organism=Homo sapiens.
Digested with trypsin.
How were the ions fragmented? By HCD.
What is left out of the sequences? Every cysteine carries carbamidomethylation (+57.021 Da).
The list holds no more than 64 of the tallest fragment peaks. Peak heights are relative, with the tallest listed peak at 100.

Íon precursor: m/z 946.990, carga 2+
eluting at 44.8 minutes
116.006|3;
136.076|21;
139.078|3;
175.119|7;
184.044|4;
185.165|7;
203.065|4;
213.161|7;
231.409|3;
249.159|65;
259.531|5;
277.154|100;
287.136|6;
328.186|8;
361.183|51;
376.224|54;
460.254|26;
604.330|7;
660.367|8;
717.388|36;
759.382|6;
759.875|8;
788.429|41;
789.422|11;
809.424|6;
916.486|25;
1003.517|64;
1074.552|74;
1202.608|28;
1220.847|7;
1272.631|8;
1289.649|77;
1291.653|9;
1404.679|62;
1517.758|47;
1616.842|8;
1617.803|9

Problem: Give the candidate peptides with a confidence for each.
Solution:
1. YIVLN[+0.9840]SQASQAGSLVGER (99%)

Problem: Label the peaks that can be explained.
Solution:
- 136.08: immonium Y
- 175.12: y1
- 185.17: internal IV-CO
- 203.07: internal N[+0.9840]S
- 213.16: internal IV
- 249.16: a2
- 277.15: b2
- 287.14: y2-NH3
- 328.19: internal VLN[+0.9840]
- 361.18: y3
- 376.22: b3
- 460.25: y4
- 604.33: b5
- 660.37: y6
- 717.39: y7
- 759.38: y15 2+
- 788.43: y8
- 916.49: y9
- 1003.52: y10
- 1074.55: y11
- 1202.61: y12
- 1272.63: y13-NH3
- 1289.65: y13
- 1404.68: y14
- 1517.76: y15
- 1616.84: y16